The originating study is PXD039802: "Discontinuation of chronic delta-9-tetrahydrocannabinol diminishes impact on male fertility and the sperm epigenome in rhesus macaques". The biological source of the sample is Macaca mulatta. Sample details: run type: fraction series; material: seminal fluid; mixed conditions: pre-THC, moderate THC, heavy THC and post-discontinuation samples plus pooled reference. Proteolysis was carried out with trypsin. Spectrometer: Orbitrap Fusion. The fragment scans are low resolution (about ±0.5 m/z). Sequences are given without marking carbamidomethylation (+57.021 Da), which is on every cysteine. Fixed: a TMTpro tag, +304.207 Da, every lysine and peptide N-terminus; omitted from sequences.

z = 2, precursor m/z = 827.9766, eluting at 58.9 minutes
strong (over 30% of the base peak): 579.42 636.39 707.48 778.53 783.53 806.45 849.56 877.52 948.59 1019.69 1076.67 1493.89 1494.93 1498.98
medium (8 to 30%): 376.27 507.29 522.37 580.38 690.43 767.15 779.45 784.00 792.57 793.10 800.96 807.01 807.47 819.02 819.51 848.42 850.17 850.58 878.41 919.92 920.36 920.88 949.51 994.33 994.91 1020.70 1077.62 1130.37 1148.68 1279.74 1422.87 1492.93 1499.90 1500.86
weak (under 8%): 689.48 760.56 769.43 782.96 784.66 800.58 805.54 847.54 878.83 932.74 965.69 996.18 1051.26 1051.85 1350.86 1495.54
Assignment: AMEAVAAQGKA
How sure: 99%
Theoretical neutral mass: 1653.9369 Da
Precursor error: +1.0 ppm
Share of listed intensity explained: 58%
Cleavages seen: 10 of 10
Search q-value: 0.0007
Peptide ends: one end was not made by the enzyme
Assigned peaks: 522.37 = y(2), 579.42 = y(3), 707.48 = y(4), 778.53 = y(5), 849.56 = y(6), 948.59 = y(7), 1019.69 = y(8), 1148.68 = y(9), 1279.74 = y(10), 376.27 = b(1), 507.29 = b(2), 636.39 = b(3), 806.45 = b(5), 877.52 = b(6), 1076.67 = b(8), 783.53 = b(10)²⁺, 760.56 = y(5)-H2O, 690.43 = y(4)-NH3 or b(4)-NH3, 819.02 = prec-H2O²⁺, 580.38 = y(3) isotope, 779.45 = y(5) isotope, 878.41 = b(6) isotope, 949.51 = y(7) isotope, 1020.70 = y(8) isotope, 1077.62 = b(8) isotope